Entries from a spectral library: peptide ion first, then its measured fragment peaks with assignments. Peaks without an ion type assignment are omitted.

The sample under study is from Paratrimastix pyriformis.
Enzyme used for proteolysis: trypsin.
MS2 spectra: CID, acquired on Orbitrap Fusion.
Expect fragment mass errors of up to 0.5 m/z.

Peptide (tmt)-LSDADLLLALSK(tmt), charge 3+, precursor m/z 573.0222
376.3 58 y1
377.3 4 y1 isotope
463.3 38 y2
464.3 5 y2 isotope
479.3 24 b7^2+
535.8 50 b8^2+
558.4 4 y3-18
567.1 3 precursor-18^3+
628.0 59 b10^2+
647.4 7 y4
671.4 100 b11^2+
731.3 2 b5
732.3 1 b5 isotope
844.4 5 b6
957.7 8 b7
Assignment confidence: 99%